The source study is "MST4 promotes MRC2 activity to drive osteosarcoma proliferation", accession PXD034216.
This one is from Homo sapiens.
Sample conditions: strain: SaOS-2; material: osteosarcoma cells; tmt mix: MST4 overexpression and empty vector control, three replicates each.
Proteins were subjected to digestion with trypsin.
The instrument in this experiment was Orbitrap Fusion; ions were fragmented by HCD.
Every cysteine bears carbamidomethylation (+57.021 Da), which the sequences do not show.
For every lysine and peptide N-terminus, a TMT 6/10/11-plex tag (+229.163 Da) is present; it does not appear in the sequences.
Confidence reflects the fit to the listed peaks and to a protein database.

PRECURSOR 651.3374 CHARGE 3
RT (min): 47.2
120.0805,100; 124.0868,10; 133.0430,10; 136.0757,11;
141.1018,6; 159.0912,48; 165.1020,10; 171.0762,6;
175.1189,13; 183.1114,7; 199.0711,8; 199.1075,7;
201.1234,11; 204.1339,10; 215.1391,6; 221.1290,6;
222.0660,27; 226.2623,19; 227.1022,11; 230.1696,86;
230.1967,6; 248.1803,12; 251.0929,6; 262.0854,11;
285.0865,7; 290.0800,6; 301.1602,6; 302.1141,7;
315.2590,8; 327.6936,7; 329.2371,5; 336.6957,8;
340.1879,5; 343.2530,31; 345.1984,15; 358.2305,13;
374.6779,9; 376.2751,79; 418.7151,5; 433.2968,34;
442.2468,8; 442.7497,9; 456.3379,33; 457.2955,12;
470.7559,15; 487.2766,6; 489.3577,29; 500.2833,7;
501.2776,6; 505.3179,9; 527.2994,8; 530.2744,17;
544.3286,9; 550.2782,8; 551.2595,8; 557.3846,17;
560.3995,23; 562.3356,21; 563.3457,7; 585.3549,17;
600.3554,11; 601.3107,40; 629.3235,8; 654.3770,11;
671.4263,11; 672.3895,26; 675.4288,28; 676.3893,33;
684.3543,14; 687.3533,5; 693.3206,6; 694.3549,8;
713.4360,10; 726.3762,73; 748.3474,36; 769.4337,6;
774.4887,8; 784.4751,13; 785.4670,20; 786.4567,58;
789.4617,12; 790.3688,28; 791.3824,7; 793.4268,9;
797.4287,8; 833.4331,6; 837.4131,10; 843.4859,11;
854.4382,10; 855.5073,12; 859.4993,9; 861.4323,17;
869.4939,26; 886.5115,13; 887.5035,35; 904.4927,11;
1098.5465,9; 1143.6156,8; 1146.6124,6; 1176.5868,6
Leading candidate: LITNDTFQPEIM[Oxidation]ER
How sure: good
Modifications: oxidation on M12
Calculated monoisotopic mass: 1950.9924 Da
Precursor mass error: -1.0 ppm
Cleavages seen: 9 of 13
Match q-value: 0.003
Taxon: Homo sapiens
Order not fixed by the main ion series: F7-Q8, E10-E13
Fragment matches: 120.0805 (immonium F), 175.1189 (y(1)), 230.1696 (cleaved tag), 315.2590 (a(1)), 340.1879 (int(PEI)), 343.2530 (b(1)), 456.3379 (b(2)), 500.2833 (y(4)-64), 557.3846 (b(3)), 629.3235 (y(5)-64), 671.4263 (b(4)), 693.3206 (y(5)), 726.3762 (y(6)-64), 769.4337 (b(5)-17), 786.4567 (b(5)), 790.3688 (y(6)), 854.4382 (y(7)-64), 869.4939 (b(6)-18), 887.5035 (b(6))
Probably mixed in: DGQAM[Oxidation]LWDLNEGK/3 at m/z 651.00, with 376.2751 (y(1)), 433.2968 (y(2)), 530.2744 (b(3)), 562.3356 (y(3)), 601.3107 (b(4)), 748.3474 (b(5)), 789.4617 (y(5)), 861.4323 (b(6)), 904.4927 (y(6))